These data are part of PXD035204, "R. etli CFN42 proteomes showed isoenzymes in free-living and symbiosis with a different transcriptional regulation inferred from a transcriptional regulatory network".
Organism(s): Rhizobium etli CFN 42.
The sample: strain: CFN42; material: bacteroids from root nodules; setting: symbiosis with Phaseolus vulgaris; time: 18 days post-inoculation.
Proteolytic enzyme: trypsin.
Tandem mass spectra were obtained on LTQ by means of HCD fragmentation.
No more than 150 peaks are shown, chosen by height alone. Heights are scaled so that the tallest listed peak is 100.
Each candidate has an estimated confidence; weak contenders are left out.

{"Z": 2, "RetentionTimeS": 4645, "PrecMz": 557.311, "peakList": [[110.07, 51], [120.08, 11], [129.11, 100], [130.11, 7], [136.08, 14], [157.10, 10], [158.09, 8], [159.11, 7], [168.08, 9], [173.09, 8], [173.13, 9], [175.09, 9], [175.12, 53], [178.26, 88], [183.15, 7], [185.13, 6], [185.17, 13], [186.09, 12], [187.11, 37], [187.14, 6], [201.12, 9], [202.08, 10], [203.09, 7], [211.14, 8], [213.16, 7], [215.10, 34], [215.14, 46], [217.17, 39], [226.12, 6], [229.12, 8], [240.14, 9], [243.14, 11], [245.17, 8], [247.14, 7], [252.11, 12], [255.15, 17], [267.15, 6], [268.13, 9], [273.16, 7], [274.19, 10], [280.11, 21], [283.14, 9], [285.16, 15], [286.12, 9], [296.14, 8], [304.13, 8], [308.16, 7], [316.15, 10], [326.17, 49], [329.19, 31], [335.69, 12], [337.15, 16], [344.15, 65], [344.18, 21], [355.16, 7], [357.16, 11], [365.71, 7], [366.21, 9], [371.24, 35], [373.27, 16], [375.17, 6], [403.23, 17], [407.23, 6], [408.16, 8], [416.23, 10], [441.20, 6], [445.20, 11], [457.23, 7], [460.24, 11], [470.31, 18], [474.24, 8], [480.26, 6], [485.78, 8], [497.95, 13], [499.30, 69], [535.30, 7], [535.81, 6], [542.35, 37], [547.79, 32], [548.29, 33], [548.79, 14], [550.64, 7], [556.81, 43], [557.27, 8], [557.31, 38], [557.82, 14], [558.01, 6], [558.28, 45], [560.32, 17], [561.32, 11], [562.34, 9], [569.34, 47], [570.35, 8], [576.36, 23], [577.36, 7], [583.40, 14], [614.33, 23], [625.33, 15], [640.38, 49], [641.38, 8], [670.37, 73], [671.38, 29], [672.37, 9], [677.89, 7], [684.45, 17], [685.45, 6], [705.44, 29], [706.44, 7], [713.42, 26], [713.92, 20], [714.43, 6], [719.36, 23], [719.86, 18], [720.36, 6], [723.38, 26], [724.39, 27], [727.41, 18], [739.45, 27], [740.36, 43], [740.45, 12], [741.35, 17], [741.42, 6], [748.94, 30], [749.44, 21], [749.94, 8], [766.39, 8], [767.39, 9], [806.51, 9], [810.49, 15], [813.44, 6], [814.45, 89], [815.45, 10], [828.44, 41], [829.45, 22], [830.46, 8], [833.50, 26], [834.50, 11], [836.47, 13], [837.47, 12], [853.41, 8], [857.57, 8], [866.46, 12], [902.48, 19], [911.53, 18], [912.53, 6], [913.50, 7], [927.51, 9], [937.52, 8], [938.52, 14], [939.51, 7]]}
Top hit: MATAVAPLSPR
Match probability: 0.90
Chemical formula: C48H84N14O14S
Calculated mass: 1112.6012 Da
Backbone bonds with an ion: 6 of 10
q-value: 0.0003
Organism: Rhizobium etli
Marked peaks: 158.09 [y1-NH3] | 175.09 [a2] | 175.12 [y1] | 255.15 [y2-NH3] | 286.12 [b3-H2O] | 304.13 [b3] | 357.16 [b4-H2O] | 375.17 [b4] | 474.24 [b5] | 557.31 [parent++] | 569.34 [y5] | 570.35 [y5 isotope] | 640.38 [y6] | 641.38 [y6 isotope] | 739.45 [y7] | 740.45 [y7 isotope] | 810.49 [y8] | 911.53 [y9] | 912.53 [y9 isotope] | 939.51 [b10]